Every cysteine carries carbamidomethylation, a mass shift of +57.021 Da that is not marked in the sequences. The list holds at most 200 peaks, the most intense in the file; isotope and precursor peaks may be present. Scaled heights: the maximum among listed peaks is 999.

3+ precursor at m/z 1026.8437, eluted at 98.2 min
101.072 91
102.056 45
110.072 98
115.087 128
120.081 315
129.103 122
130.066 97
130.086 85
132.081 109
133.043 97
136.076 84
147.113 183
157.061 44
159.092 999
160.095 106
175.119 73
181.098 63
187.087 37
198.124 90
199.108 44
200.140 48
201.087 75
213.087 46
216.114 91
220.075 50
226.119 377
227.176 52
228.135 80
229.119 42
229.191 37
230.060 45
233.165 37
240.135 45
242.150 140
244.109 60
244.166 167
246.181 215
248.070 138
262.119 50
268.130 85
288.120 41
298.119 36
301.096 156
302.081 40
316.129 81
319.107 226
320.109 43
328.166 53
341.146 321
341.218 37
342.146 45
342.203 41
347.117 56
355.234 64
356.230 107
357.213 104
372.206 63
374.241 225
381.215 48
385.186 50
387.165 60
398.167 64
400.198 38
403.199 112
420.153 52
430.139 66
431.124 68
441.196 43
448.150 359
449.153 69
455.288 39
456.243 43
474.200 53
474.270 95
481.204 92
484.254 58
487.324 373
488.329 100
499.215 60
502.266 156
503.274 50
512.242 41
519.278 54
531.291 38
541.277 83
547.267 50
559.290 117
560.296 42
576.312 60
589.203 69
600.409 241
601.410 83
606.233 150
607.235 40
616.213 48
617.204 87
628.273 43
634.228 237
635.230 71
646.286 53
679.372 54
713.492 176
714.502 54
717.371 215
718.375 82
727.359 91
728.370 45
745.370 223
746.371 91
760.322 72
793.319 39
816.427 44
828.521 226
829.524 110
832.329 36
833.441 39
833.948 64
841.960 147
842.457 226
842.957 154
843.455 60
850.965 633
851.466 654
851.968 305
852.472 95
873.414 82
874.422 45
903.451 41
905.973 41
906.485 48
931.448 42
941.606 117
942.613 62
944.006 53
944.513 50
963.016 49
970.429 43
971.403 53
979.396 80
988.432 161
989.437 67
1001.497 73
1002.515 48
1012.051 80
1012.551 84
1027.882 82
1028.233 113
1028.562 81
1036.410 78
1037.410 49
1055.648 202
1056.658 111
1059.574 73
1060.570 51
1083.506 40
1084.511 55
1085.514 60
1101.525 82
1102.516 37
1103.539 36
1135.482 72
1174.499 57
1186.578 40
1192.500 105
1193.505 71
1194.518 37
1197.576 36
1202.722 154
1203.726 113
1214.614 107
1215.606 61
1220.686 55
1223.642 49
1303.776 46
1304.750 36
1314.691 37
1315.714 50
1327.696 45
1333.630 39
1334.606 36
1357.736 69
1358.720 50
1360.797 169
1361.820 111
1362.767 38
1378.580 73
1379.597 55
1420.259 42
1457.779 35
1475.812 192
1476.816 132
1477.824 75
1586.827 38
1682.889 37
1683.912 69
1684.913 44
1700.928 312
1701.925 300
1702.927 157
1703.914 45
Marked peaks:
- immonium W, 159.092
- y15++ isotope, 851.466
- y15++, 850.965
- int PQ, 226.119
- y4+, 487.324
- b4+, 448.150
- int PQD, 341.146
- immonium F, 120.081
- y15+, 1700.928
- y15++ 2nd isotope, 851.968
- y15+ isotope, 1701.925
- y5+, 600.409
- b5+, 634.228
- y7+, 828.521
- b3+, 319.107
- y15-NH3++, 842.457
- y3+, 374.241
- y2+, 246.181
- y9+, 1055.648
- y13+, 1475.812
- y1+, 147.113
- y6+, 713.492
- y12+, 1360.797
- y4++, 244.166
- y15+ 2nd isotope, 1702.927
- b3-H2O+, 301.096
- int PTFGV, 502.266
- y10+, 1202.722
- y15-NH3++ isotope, 842.957
- a5+, 606.233
- y15-H2O++, 841.960
- int LQ, 242.150
- b2+, 248.070
- y13+ isotope, 1476.816
- y1-H2O+, 129.103
- y8+, 941.606
- int PTFGVG, 559.290
- y10+ isotope, 1203.726
- int PTFG, 403.199
- y9+ isotope, 1056.658
- y7+ isotope, 829.524
- y3-H2O+, 356.230
- immonium W isotope, 160.095
- b11+, 1192.500
- y3-NH3+, 357.213
- y4+ isotope, 488.329
- a1+, 133.043
- y15++ 3rd isotope, 852.472
- immonium Q, 101.072
- int GW-CO, 216.114
- int PQ-CO, 198.124
- y1-NH3+, 130.086
- y5+ isotope, 601.410
- int EW, 316.129
- int NL, 228.135
- b8+, 979.396
- b9+, 1036.410
- int AE, 201.087
- y13+ 2nd isotope, 1477.824
- b12+, 1378.580
- b10+, 1135.482
- b11+ isotope, 1193.505
- b5+ isotope, 635.230
- b4+ isotope, 449.153
- y15-NH3+, 1683.912
- b4-H2O+, 430.139
- int PQDG, 398.167
- int ILQ, 355.234
- int PT-H2O, 181.098
- y8+ isotope, 942.613
- int AEW, 387.165
- int PQDGT, 499.215
- int GW, 244.109
- y15-NH3++ 2nd isotope, 843.455
- b11-H2O+, 1174.499
- y6+ isotope, 714.502
- y16++, 944.006
- int SAEW, 474.200
- int PQDGTF, 646.286
- int II, 227.176
- a4+, 420.153
- int FN, 262.119
- y16++ isotope, 944.513
- int PTFGV isotope, 503.274
- int WPT, 385.186
- a2+, 220.075
- b9+ isotope, 1037.410
- int NL-CO, 200.140
- b5-H2O+, 616.213
- y11+, 1303.776
- int PQD isotope, 342.146
- immonium E, 102.056
- b2-H2O+, 230.060
- y15-NH3+ isotope, 1684.913
- int PT, 199.108
- int NLDI, 456.243
- b3+ isotope, 320.109
- int PTFGVG isotope, 560.296
- int LD, 229.119
- int LDI, 342.203
- int SAE, 288.120
- a5+ isotope, 607.235
- int LDII, 455.288
- y14-NH3+, 1586.827
- int GVGW, 400.198
- int LQV, 341.218
- b11+ 2nd isotope, 1194.518
- b7+, 832.329
- int EW-H2O, 298.119
Matches:
- CSAEWPTFGVGWPQDGTFNLDIILQVK	0.99
Monoisotopic mass: 3077.4957 Da
Matched intensity: 71%
Neutral mass: 3077.509 Da
Peptide ends: one end was not made by the enzyme

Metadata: The study's record names Homo sapiens and Mus musculus. Recorded for this sample: strain: AsPC-1 (pancreatic cancer cell line); material: exosomes from cell culture supernatant; extract: sequential ultracentrifugation, tryptic digest. For digestion, trypsin was used. Precursor fragmentation: HCD.